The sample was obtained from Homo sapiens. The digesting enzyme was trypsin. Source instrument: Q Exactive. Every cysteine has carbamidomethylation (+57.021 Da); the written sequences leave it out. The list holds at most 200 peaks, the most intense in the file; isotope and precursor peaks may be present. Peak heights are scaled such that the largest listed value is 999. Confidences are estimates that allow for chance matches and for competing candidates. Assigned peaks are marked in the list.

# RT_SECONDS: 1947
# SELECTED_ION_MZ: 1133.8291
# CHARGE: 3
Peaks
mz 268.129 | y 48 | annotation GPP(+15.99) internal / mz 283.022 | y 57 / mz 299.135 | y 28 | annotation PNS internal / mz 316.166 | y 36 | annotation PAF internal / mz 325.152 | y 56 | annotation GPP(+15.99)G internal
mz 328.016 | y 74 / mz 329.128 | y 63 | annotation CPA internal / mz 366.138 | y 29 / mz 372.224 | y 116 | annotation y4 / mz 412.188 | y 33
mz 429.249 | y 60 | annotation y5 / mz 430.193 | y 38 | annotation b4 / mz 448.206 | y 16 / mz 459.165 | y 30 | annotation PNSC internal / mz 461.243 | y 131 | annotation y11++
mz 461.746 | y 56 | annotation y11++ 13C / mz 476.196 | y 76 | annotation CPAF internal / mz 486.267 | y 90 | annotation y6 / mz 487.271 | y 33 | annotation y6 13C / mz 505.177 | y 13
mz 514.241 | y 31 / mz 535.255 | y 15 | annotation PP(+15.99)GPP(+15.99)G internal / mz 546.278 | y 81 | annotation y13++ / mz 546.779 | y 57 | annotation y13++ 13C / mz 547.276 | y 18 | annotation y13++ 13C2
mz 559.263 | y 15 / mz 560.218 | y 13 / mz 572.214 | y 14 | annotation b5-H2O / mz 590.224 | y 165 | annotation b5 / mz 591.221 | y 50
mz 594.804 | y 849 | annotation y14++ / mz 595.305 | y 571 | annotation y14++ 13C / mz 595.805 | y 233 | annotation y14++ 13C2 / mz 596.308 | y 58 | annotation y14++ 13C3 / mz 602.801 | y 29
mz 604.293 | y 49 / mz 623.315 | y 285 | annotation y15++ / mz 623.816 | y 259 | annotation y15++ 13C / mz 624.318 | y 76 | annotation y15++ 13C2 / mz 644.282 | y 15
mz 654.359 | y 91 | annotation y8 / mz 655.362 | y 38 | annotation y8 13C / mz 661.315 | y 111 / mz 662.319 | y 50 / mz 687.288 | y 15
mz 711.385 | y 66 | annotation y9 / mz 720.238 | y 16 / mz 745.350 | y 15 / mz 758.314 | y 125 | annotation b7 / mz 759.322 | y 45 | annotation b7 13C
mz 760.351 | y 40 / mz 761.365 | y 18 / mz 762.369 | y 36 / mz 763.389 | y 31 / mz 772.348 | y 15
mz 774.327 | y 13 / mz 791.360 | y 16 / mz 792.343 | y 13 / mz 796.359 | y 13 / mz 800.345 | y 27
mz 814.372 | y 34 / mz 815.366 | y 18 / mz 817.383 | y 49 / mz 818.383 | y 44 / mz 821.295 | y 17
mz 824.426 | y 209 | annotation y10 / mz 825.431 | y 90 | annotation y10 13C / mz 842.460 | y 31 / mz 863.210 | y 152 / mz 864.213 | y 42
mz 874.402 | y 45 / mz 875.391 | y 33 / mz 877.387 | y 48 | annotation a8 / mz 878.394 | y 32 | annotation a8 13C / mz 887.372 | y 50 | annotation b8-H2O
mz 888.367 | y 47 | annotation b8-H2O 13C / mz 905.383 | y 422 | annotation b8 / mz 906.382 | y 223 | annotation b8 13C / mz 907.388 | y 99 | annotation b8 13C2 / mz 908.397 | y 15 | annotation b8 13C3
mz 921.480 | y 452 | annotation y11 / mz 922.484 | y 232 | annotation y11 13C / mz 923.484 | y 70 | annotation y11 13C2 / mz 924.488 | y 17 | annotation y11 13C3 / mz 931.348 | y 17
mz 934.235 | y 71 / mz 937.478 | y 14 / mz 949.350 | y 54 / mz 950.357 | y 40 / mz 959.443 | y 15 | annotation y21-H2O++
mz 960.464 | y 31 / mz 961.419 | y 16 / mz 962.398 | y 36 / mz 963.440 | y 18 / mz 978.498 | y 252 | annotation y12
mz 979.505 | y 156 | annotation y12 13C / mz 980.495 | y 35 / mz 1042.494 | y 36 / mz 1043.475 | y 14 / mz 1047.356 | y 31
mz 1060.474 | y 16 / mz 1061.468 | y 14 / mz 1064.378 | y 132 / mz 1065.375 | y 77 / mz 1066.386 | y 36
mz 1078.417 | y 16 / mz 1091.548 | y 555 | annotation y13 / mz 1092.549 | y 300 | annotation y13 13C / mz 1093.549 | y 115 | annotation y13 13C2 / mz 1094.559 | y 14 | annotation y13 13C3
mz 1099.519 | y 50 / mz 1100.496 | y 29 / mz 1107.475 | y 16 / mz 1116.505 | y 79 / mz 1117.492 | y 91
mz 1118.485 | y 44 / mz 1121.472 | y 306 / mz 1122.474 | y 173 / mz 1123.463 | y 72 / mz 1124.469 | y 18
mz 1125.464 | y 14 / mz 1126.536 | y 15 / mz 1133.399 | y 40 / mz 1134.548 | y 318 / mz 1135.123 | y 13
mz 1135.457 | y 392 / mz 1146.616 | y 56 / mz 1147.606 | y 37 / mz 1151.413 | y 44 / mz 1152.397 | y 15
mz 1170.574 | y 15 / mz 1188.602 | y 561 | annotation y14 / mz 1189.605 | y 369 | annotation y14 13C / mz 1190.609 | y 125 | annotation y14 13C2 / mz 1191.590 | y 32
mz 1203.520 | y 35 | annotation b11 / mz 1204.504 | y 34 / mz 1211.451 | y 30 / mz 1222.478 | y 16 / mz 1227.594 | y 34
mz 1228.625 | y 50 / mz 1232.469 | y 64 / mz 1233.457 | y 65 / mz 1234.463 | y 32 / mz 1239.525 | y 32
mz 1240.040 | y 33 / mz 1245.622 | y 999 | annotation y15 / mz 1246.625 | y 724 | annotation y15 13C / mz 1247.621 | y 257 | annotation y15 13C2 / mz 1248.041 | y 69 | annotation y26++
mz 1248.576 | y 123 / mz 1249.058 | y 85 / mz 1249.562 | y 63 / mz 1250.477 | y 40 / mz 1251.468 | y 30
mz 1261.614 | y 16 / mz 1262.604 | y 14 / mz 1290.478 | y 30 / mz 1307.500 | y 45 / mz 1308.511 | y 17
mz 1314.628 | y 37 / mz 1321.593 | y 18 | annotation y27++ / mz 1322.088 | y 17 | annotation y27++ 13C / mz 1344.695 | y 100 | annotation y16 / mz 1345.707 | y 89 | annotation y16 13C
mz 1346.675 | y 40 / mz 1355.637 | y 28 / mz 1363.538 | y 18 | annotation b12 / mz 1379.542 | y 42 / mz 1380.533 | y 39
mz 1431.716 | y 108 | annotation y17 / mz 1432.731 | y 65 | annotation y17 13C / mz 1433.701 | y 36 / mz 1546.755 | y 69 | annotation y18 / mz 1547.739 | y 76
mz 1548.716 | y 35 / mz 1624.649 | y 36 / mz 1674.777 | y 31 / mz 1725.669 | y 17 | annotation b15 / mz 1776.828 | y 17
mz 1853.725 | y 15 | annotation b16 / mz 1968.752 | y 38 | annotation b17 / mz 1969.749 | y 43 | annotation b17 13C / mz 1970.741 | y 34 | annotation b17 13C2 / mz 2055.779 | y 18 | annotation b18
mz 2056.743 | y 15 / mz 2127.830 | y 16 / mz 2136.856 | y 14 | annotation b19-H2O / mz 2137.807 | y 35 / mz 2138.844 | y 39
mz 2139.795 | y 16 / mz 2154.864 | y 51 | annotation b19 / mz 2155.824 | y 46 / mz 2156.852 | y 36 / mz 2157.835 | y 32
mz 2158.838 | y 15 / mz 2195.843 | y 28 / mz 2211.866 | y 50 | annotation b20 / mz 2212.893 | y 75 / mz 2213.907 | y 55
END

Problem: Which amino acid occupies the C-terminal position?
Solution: Residue: lysine (K).

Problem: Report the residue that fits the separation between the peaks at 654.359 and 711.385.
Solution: A residue mass of 57.021, that of glycine (G), matches the observed gap of 57.026.

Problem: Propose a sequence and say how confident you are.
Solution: DEGKCPAFPNSCTCTQDSVGPP(+15.99)GPP(+15.99)GPAGGPGAK
Reliability: 0.90

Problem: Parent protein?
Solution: Collagen alpha-1(XII) chain (COL12A1, Q99715), residues 2728 to 2761.